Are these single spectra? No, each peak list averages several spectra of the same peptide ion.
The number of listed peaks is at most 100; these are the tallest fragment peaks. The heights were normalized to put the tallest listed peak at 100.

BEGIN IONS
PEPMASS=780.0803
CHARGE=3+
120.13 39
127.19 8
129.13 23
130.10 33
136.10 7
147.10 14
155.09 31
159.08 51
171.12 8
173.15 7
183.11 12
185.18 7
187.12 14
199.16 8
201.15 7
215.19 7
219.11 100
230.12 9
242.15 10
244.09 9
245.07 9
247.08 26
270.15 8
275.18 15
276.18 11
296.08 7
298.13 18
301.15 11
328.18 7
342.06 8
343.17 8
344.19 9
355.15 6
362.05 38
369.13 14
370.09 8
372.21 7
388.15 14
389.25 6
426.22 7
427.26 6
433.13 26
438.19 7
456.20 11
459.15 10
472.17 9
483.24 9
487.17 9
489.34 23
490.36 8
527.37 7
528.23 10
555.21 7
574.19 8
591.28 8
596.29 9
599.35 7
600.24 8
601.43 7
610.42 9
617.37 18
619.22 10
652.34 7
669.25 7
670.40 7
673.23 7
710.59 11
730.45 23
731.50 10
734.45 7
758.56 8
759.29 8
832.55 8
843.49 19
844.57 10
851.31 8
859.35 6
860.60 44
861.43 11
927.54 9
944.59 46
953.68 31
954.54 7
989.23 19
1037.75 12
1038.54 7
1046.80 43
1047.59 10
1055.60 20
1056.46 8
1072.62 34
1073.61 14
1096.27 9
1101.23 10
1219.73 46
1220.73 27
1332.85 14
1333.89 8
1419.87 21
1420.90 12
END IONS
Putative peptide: M[Oxidation]VDAWGGWSLFQTLLQTLKK (0.99)
Molecular formula: C109H168N26O29S | Theoretical neutral mass: 2337.2191 Da | Bonds covered: 17 of 19 | Residues whose order the peaks leave open: G6-W8
Identified fragments:
* 120.13 = imm(F)
* 130.10 = y_1-NH3
* 147.10 = y_1
* 159.08 = imm(W)
* 219.11 = a_2
* 247.08 = b_2
* 275.18 = y_2
* 344.19 = b_3-H2O
* 362.05 = b_3
* 388.15 = y_3
* 433.13 = b_4
* 489.34 = y_4
* 490.36 = y_4 13C
* 574.19 = y_15³⁺
* 591.28 = a_5
* 599.35 = y_5-H2O
* 610.42 = y_10²⁺
* 617.37 = y_5
* 619.22 = b_5
* 710.59 = y_12²⁺
* 730.45 = y_6
* 731.50 = y_6 13C
* 843.49 = y_7
* 844.57 = y_7 13C
* 860.60 = y_15²⁺
* 927.54 = y_8-NH3
* 944.59 = y_8
* 953.68 = y_16²⁺
* 989.23 = y_17²⁺
* 1046.80 = y_18²⁺
* 1055.60 = y_9-NH3
* 1056.46 = y_9-NH3 13C
* 1072.62 = y_9
* 1073.61 = y_9 13C
* 1096.27 = y_19²⁺
* 1219.73 = y_10
* 1220.73 = y_10 13C
* 1332.85 = y_11
* 1333.89 = y_11 13C
* 1419.87 = y_12
* 1420.90 = y_12 13C

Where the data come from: Sample origin: Zea mays. Fragmentation by HCD. MS2 resolution: low (0.5 m/z tolerance).